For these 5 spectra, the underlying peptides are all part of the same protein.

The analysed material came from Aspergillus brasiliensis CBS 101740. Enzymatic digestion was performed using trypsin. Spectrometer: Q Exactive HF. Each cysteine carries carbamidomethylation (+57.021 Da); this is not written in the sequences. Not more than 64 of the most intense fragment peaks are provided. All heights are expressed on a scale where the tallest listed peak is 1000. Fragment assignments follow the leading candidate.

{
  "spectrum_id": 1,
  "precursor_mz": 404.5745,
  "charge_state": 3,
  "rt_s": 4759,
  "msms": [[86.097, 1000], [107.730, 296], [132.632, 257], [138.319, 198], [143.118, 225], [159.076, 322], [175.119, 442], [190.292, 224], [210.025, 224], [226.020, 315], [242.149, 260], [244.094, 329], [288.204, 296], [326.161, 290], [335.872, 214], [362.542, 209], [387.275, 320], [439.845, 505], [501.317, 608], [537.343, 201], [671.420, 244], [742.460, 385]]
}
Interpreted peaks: 86.097 imm L/I | 501.317 y4 | 175.119 y1 | 742.460 y7 | 244.094 b3 | 159.076 a2 | 387.275 y3 | 288.204 y2 | 242.149 int AGL | 671.420 y6
Best match: DAGLIAGLNVLR, high

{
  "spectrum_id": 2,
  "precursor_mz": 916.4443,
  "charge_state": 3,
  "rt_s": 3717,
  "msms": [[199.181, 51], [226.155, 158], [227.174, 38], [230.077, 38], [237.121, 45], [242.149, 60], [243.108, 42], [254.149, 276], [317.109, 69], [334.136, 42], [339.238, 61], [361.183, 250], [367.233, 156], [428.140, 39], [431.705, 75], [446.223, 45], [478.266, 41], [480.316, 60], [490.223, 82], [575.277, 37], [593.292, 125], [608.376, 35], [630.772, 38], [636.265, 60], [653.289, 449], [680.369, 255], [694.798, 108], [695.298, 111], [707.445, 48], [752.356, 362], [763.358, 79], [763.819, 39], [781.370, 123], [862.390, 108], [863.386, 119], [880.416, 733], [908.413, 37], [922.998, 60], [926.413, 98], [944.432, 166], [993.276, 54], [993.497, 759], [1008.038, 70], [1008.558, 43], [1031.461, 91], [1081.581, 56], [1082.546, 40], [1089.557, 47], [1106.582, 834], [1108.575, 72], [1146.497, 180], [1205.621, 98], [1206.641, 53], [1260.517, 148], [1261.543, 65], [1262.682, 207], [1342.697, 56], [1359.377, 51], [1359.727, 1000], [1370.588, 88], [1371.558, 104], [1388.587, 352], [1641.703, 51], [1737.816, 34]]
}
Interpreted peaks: 1359.727 y12 | 1106.582 y9 | 993.497 y8 | 880.416 y7 | 653.289 y5 | 752.356 y6 | 1388.587 b12 | 254.149 int PGV | 680.369 y12++ | 361.183 y3 | 1262.682 y11 | 1146.497 b10 | 944.432 b8 | 367.233 int PGVL | 1260.517 b11 | 593.292 b5 | 781.370 b7 | 863.386 y7-NH3 | 695.298 b12++ isotope | 694.798 b12++ | 1371.558 b12-NH3 | 926.413 b8-H2O | 1031.461 b9 | 1370.588 b12-H2O | 490.223 y4 | 763.358 b7-H2O | 431.705 y7-H2O++ | 317.109 int SDN | 480.316 int PGVLI | 242.149 int IQ | 636.265 y5-NH3 | 1342.697 y12-NH3 | 199.181 int LI-CO | 1089.557 y9-NH3 | 446.223 b4 | 243.108 int NQ | 630.772 b11++ | 230.077 int DN | 227.174 int LI | 575.277 b5-H2O | 608.376 int PGVLIQ | 1737.816 b16-NH3
Best match: KSETFSTYSDNQPGVLIQVYEGER, high

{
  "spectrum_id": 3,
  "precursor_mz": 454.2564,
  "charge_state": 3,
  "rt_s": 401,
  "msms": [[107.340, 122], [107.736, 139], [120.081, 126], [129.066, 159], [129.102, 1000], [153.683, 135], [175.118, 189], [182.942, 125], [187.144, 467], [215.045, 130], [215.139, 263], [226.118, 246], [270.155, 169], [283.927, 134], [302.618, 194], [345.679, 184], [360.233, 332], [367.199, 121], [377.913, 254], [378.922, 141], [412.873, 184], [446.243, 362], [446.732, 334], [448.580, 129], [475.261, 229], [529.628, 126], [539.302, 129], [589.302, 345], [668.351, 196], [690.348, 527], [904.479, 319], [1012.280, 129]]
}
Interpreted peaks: 690.348 y6 | 589.302 y5 | 360.233 y3 | 904.479 y8 | 475.261 y4 | 175.118 y1 | 345.679 y6++ | 448.580 precursor-NH3+++
Best match: TNKITITNDKGR, high

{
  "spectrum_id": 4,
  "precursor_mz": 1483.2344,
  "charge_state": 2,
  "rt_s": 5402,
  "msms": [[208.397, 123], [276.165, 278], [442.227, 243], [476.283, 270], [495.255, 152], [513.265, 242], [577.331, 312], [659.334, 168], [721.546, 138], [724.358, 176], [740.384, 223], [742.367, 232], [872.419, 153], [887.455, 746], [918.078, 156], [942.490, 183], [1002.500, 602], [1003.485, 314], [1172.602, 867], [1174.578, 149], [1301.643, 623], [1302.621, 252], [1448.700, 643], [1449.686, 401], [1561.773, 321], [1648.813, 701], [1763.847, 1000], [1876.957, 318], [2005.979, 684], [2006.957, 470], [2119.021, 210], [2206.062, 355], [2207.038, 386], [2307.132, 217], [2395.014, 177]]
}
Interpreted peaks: 1763.847 y15 | 1172.602 y10 | 887.455 y7 | 1648.813 y14 | 2005.979 y17 | 1448.700 y12 | 1301.643 y11 | 1002.500 y8 | 2206.062 y19 | 1561.773 y13 | 1876.957 y16 | 1003.485 y17++ | 577.331 y5 | 276.165 y2 | 476.283 y4 | 442.227 b5-H2O | 513.265 b6-H2O | 742.367 b8-H2O | 740.384 y6 | 2307.132 y20 | 2119.021 y18 | 942.490 b10-H2O | 659.334 b7
Best match: TLSSAAQTSIEIDSLFEGIDFYTSITR, high

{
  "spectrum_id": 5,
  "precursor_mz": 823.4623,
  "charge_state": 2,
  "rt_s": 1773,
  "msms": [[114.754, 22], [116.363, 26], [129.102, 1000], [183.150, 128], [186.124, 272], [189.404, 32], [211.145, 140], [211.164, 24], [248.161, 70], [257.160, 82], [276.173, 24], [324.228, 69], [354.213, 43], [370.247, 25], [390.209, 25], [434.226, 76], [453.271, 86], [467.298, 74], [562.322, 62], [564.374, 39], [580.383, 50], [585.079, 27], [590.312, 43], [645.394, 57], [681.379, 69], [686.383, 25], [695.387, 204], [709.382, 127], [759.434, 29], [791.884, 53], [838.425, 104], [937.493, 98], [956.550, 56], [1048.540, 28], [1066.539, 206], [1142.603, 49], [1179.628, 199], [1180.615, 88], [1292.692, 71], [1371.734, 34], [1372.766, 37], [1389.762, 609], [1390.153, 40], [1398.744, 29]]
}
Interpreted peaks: 129.102 y1-H2O | 1389.762 y12 | 186.124 int GK | 1066.539 y9 | 695.387 y12++ | 1179.628 y10 | 211.145 int PI | 183.150 int PI-CO | 709.382 y6 | 838.425 y7 | 937.493 y8 | 453.271 int PIIE | 257.160 b3 | 434.226 y4 | 467.298 b5 | 1292.692 y11 | 248.161 y2 | 324.228 int PII | 681.379 int PIIEVE | 562.322 y5 | 580.383 b6 | 354.213 b4 | 590.312 y10++ | 1371.734 y12-H2O | 1398.744 b13 | 759.434 y13++ | 1048.540 y9-H2O | 686.383 y12-H2O++ | 276.173 int FK
Best match: AGKPIIEVEFKGETK, high

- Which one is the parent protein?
  Endoplasmic reticulum chaperone BIP (ASPBRDRAFT_54786, A0A1L9UND1).

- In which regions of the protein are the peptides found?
  AGKPIIEVEFKGETK (96-110), DAGLIAGLNVLR (158-169), TLSSAAQTSIEIDSLFEGIDFYTSITR (271-297), KSETFSTYSDNQPGVLIQVYEGER (422-445), TNKITITNDKGR (496-507).

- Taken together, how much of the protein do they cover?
  90 of 637 residues, which is 14%.